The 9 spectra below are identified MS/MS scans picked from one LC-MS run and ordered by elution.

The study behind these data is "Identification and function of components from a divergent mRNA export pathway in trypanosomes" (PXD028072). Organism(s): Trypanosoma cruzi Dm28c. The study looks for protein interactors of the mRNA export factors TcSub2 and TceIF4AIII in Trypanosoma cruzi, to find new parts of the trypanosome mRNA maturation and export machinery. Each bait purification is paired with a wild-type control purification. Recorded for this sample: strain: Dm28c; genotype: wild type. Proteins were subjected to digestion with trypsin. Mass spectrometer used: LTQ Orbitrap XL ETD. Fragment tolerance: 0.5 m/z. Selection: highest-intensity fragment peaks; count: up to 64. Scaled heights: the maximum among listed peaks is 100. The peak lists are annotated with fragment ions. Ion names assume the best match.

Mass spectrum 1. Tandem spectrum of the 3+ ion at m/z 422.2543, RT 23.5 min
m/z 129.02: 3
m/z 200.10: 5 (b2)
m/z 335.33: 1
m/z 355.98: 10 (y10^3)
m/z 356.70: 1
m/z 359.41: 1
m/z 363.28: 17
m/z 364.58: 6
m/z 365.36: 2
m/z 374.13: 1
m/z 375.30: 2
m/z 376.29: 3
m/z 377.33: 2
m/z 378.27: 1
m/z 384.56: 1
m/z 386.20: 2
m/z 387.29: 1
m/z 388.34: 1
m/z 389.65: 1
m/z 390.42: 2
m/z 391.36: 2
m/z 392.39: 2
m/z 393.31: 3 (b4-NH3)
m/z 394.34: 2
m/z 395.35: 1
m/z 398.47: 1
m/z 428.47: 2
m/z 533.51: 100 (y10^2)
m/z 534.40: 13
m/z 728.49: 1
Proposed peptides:
1) AKPISTAAPRPR 90%
Elemental formula: C55H97N19O15
Intensity explained: 62%
Cleavages seen: 1 of 11

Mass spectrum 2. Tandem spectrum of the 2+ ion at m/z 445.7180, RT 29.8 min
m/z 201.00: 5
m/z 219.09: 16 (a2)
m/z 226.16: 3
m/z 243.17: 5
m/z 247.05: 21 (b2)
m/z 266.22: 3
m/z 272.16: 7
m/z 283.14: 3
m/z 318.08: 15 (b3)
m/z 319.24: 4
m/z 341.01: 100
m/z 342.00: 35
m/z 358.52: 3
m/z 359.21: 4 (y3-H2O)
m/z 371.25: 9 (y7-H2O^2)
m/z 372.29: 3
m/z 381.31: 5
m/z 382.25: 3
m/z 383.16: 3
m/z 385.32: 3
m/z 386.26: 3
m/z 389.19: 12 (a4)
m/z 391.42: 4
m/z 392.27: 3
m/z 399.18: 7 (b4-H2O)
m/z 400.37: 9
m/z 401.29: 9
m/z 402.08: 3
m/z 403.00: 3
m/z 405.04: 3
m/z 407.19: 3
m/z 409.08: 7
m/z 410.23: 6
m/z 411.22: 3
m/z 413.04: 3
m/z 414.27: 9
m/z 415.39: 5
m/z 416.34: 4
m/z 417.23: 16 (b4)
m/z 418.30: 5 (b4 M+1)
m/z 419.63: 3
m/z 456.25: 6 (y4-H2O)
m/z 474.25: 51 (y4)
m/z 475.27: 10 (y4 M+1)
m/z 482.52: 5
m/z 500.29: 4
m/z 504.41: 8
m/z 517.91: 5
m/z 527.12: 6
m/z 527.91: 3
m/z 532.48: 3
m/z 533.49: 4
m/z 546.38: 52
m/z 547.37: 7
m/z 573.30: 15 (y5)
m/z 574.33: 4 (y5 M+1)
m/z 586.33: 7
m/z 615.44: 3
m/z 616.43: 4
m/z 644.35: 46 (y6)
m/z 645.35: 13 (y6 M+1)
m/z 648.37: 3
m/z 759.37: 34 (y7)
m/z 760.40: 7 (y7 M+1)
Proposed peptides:
1) MDAVPTEK 99%
Elemental formula: C37H63N9O14S
Intensity explained: 43%
Cleavages seen: 4 of 7

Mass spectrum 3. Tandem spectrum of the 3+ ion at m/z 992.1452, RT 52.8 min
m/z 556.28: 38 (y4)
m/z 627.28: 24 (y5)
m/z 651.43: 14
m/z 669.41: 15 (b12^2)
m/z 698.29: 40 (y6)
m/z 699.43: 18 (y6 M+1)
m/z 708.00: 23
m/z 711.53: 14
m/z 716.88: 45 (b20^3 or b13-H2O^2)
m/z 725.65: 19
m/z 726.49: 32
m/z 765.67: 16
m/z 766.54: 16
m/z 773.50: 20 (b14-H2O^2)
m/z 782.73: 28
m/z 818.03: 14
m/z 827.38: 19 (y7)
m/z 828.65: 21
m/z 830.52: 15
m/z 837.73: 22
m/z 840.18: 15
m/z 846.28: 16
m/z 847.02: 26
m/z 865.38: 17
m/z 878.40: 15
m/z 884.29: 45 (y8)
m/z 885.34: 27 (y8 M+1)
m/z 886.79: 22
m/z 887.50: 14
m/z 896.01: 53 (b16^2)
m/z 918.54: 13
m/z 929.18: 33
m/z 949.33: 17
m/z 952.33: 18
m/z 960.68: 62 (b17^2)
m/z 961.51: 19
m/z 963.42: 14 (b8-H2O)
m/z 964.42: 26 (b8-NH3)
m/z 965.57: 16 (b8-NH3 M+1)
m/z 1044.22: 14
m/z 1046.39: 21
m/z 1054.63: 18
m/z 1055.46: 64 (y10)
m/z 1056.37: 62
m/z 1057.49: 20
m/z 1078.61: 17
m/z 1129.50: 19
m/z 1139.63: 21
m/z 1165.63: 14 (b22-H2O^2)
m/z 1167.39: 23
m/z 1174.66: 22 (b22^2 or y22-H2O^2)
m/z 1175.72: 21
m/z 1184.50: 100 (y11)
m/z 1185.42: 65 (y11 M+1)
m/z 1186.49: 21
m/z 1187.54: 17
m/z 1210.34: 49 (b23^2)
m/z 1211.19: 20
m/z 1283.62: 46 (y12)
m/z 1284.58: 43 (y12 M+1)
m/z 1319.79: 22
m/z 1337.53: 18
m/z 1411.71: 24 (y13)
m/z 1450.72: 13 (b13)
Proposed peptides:
1) EIQHTKDEGDALLLQVEGNGEAASMYR 90%
Elemental formula: C125H200N36O46S
Intensity explained: 53%
Cleavages seen: 11 of 26

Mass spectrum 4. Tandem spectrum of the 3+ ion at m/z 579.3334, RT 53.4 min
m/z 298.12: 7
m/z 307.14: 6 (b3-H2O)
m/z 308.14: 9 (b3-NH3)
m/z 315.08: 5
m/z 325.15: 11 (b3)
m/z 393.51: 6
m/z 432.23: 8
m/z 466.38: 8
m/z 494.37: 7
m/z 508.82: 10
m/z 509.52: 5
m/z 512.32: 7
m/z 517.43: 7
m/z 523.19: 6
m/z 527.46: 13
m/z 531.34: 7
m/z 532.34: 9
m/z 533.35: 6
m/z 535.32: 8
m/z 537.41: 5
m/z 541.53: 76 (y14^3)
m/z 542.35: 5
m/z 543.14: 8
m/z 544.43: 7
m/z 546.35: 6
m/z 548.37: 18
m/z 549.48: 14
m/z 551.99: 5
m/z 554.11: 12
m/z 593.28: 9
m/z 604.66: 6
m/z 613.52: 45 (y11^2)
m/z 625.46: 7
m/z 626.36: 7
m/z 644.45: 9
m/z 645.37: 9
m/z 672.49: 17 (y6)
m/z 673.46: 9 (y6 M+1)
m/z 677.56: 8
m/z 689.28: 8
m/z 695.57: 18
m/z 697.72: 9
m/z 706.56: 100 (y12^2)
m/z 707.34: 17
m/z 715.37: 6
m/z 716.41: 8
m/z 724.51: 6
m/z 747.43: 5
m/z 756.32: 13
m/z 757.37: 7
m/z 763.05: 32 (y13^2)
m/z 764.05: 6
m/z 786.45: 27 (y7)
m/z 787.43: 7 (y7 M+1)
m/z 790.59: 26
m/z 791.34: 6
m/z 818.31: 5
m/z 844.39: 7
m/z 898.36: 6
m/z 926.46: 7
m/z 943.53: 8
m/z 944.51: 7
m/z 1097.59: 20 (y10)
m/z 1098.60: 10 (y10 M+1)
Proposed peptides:
1) NPLWKPTINLNNLAK 90%
Elemental formula: C80H130N22O21
Intensity explained: 46%
Cleavages seen: 7 of 14

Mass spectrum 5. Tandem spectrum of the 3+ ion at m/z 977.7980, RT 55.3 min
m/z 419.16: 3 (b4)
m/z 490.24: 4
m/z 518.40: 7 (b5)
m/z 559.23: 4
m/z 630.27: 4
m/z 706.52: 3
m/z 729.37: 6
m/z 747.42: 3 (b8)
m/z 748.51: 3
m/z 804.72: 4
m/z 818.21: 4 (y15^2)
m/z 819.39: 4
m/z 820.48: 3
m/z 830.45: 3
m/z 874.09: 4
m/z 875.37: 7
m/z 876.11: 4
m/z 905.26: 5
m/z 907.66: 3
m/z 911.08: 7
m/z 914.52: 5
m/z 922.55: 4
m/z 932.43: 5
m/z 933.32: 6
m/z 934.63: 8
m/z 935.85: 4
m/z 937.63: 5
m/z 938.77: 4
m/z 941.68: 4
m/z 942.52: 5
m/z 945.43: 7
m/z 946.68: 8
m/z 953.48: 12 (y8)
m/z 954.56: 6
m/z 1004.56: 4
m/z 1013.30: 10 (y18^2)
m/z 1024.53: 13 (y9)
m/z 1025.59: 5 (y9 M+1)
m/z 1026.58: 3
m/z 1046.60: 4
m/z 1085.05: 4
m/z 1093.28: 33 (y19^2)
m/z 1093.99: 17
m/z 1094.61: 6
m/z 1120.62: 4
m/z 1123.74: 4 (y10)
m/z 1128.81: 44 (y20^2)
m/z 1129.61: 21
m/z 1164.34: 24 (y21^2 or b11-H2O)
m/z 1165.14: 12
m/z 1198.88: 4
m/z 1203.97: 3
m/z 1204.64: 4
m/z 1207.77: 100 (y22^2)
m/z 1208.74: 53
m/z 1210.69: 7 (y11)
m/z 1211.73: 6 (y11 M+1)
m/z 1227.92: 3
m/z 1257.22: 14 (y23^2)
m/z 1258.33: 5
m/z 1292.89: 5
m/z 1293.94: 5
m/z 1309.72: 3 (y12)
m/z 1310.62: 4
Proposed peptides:
1) AEM[+15.9949]AVSAAC[+57.0215]C[+57.0215]DDLLVVSVAPHQVYGPR 99%
Elemental formula: C124H199N35O41S3
Intensity explained: 49%
Cleavages seen: 11 of 26

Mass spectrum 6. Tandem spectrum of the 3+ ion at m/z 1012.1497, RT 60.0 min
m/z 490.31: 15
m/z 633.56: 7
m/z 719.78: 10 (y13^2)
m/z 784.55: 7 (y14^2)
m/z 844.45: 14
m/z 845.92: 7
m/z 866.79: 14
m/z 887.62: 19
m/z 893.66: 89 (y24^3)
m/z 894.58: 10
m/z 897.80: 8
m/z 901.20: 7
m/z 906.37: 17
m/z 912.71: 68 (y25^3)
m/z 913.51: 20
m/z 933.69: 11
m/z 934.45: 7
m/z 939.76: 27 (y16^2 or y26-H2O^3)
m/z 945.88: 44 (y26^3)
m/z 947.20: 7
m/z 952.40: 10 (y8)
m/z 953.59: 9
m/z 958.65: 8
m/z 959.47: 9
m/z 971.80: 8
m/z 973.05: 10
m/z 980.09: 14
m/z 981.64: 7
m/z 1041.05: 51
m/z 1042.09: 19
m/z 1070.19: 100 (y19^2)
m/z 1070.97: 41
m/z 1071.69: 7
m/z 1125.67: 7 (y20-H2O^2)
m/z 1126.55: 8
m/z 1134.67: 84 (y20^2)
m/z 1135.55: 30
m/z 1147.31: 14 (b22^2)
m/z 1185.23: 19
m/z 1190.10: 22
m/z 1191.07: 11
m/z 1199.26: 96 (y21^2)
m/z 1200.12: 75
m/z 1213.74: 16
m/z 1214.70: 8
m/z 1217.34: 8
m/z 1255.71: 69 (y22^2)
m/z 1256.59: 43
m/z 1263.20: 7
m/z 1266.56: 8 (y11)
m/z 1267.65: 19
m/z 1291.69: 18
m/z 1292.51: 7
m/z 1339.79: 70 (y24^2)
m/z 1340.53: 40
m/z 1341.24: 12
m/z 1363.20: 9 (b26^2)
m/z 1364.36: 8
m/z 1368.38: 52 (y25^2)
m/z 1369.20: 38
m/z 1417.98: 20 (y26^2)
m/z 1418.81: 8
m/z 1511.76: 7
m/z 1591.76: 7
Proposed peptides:
1) LSVGPALEEGGFFYEGDTGRPLSETDYK 99%
Elemental formula: C136H200N32O47
Intensity explained: 51%
Cleavages seen: 13 of 27

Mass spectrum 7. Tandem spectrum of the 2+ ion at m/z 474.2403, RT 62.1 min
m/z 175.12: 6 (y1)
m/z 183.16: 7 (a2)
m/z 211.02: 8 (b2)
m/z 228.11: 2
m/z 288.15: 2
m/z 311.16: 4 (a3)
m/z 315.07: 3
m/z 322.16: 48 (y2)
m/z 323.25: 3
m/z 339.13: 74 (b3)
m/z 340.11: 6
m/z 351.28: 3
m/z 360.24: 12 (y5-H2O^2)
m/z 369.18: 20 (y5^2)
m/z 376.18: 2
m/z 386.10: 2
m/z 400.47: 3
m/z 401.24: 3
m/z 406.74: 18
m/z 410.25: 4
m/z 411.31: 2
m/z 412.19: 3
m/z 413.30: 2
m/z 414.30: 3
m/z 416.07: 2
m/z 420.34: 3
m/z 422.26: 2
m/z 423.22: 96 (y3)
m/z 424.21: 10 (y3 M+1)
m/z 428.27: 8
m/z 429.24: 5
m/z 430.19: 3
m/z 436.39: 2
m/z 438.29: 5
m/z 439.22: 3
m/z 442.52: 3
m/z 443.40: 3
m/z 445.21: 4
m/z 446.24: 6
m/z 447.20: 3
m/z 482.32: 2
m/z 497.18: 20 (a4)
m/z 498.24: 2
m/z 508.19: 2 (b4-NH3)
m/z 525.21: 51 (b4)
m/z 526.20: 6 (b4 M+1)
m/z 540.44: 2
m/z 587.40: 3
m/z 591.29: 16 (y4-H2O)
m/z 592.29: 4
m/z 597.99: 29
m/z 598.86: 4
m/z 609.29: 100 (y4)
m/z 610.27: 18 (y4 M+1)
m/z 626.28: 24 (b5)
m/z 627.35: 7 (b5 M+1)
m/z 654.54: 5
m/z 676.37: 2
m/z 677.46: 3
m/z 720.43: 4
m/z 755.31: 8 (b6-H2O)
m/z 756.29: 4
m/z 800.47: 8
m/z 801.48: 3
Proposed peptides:
1) [-17.0265]-QVQWTFR 99%
Elemental formula: C45H62N12O11
Intensity explained: 73%
Cleavages seen: 5 of 6

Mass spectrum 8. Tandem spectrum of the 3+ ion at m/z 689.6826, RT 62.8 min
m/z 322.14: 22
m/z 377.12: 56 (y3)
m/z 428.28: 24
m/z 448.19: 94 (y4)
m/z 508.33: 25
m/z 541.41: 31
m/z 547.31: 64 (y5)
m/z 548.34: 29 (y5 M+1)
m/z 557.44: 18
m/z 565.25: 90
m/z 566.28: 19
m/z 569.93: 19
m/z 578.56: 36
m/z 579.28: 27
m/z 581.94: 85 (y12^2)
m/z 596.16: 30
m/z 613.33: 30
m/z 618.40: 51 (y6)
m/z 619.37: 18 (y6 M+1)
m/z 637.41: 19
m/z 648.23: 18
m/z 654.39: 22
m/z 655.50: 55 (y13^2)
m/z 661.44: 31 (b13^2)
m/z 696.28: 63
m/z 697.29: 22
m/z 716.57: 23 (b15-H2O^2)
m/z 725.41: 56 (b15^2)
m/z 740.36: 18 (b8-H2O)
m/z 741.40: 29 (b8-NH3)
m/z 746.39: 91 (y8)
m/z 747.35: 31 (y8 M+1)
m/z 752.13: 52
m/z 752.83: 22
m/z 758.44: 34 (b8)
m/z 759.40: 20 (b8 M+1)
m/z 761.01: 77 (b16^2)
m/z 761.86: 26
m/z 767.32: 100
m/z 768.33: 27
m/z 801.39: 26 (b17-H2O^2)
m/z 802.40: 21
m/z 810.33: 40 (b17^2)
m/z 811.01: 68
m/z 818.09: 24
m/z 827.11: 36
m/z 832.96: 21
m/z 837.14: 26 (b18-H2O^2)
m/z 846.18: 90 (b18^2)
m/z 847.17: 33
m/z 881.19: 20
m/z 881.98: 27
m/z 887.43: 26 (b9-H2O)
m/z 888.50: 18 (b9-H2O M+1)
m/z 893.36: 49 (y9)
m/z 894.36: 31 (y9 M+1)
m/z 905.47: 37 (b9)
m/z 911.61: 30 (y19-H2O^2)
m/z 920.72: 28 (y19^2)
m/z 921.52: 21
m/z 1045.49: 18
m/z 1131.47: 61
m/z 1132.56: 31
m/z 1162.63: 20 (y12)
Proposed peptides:
1) VQTSPSGTFPTAFGAAVAAMR 90%
Elemental formula: C91H143N25O28S
Intensity explained: 53%
Cleavages seen: 9 of 20

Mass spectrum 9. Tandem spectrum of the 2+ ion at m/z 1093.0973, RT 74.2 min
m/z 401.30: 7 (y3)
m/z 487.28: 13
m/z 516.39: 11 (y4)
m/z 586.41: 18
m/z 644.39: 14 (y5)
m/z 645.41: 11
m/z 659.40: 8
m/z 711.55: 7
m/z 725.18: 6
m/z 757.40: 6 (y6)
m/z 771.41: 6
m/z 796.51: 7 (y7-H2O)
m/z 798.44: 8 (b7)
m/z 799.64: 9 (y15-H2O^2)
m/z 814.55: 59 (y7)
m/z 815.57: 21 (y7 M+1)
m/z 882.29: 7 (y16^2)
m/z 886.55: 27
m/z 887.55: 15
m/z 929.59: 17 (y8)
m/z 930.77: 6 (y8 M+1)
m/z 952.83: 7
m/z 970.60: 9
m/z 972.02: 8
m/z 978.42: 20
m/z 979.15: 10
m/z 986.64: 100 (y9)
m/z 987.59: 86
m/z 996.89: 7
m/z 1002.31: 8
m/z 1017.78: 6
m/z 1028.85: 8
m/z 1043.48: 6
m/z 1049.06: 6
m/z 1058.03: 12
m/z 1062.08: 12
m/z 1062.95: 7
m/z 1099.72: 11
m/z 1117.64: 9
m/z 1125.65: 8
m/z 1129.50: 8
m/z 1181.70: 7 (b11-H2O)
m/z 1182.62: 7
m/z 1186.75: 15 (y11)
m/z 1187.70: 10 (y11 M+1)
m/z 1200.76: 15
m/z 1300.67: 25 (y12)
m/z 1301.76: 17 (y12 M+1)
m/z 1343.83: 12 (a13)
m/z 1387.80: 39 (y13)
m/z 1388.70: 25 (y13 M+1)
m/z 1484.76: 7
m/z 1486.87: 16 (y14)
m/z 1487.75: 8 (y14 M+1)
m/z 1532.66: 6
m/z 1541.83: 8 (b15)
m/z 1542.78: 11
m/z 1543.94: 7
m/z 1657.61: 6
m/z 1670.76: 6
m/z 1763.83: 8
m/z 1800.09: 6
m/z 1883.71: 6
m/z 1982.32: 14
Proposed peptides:
1) IVPIFEVSNVTGDGIQDLIR 99%
Elemental formula: C98H161N25O31
Intensity explained: 50%
Cleavages seen: 12 of 19